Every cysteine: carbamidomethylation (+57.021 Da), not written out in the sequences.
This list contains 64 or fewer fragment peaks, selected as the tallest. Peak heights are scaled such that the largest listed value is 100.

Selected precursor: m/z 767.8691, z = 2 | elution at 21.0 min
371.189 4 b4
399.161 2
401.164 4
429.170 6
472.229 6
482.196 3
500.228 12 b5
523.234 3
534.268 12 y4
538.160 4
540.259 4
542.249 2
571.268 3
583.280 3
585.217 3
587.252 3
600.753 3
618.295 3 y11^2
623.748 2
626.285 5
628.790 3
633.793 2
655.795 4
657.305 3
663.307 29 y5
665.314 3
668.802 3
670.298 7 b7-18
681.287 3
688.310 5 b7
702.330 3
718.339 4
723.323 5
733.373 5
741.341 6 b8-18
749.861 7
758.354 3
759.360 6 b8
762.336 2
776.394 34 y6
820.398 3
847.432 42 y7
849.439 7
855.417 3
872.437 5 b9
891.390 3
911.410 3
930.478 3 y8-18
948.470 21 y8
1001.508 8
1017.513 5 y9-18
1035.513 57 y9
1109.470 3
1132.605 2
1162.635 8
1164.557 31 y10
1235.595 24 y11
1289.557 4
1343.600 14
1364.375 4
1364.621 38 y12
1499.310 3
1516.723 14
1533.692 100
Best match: AVEAESTALECNLK 0.99
Modified residues: only the fixed ones | Error: -7.0 ppm | Intensity explained: 55% | Cleavages seen: 9 of 13 | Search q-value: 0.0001 | From protein: Cell wall mannoprotein PIR1-like C-terminal domain-containing protein (PDIGIT_LOCUS14447, A0A9W4XRT4) | Peptide ends: one end was not made by the enzyme | Stretches of unproven order: A1-V2, C11-K14

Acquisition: Species of origin: Periconia digitata. Conditions of this sample: strain: Y3 (CNCM I-4278); material: mycelium. Proteins were subjected to digestion with trypsin. Instrument for these spectra: timsTOF Pro.